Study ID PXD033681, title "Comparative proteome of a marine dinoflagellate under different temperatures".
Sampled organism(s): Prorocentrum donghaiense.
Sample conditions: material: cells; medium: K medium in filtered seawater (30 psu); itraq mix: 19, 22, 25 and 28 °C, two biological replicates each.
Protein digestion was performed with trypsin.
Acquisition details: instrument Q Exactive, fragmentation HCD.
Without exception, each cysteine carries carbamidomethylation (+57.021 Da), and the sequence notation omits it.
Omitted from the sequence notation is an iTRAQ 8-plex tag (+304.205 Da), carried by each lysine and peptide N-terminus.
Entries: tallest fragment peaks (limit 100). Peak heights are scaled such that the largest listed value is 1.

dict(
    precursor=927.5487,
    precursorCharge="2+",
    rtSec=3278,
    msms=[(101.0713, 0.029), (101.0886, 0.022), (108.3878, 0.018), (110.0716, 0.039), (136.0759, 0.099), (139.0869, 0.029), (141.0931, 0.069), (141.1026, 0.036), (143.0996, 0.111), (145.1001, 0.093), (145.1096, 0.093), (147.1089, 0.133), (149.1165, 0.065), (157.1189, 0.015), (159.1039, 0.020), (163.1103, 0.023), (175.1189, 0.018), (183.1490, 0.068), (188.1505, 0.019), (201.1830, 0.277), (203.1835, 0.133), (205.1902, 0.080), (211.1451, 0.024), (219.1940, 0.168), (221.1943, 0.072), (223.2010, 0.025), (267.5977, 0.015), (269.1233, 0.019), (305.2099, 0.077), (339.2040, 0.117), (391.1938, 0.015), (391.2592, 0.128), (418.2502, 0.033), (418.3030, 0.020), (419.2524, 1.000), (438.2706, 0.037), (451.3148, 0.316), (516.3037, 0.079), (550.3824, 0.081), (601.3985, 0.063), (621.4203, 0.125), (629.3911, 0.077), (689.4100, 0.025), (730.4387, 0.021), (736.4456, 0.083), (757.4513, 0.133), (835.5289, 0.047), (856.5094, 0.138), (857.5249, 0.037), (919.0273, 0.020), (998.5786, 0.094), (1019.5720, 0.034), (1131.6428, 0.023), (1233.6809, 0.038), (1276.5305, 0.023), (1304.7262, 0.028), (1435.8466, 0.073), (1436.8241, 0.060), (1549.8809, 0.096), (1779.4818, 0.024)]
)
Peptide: NPIQVYVDAVK (confidence 99%)
Modified residues: only the fixed ones; Monoisotopic mass: 1853.0872 Da; Precursor mass error: -2.4 ppm; Share of listed intensity explained: 58%; Bonds covered: 10 of 10; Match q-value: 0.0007; Residues the ladder does not order: none
Peaks accounted for:
451.3148: y(1)
550.3824: y(2)
621.4203: y(3)
736.4456: y(4)
835.5289: y(5)
998.5786: y(6)
1435.8466: y(10)
419.2524: b(1)
516.3037: b(2)
629.3911: b(3)
757.4513: b(4)
856.5094: b(5)
1019.5720: b(6)
1233.6809: b(8)
1304.7262: b(9)
391.2592: a(1)
601.3985: a(3)
919.0273: precursor-NH3^2+
183.1490: internal PI-CO
211.1451: internal PI
391.1938: internal QVY
438.2706: internal PIQV
101.0713: Imm-Q
136.0759: Imm-Y
305.2099: whole tag